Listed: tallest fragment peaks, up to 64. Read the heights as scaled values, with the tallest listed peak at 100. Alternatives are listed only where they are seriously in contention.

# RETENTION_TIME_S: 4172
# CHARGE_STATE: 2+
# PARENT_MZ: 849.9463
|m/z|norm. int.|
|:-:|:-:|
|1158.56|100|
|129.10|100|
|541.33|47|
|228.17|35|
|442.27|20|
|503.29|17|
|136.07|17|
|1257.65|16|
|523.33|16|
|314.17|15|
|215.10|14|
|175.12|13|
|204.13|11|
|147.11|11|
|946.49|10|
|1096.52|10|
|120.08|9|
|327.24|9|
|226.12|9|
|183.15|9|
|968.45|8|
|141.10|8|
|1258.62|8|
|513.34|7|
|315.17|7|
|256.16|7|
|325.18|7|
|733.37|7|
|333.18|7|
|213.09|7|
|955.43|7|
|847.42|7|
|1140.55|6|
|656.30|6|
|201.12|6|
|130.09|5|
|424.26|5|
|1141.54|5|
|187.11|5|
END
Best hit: VDVKVPDVNTEGLEGK (confidence 99%)
Modifications: none | Theoretical neutral mass: 1697.8836 Da | Precursor error: -3.3 ppm | Share of listed intensity explained: 79% | Bond coverage: 11 of 15 | Neutral mass: 1697.878 Da
Assigned peaks: 129.10 is y1-H2O | 130.09 is y1-NH3 | 147.11 is y1 | 187.11 is a2 | 204.13 is y2 | 213.09 is int(PD) | 215.10 is b2 | 228.17 is int(VK) | 314.17 is b3 | 315.17 is y3-H2O | 327.24 is int(VKV) | 333.18 is y3 | 424.26 is b4-H2O | 442.27 is b4 | 503.29 is y5 | 523.33 is b5-H2O | 541.33 is b5 | 733.37 is y7 | 847.42 is y8 | 946.49 is y9 | 1140.55 is y11-H2O | 1141.54 is y11-NH3 | 1158.56 is y11 | 1257.65 is y12

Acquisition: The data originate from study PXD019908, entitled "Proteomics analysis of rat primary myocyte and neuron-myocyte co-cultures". Sample origin: Rattus norvegicus. Proteolysis was carried out with trypsin. Data were collected on Q Exactive.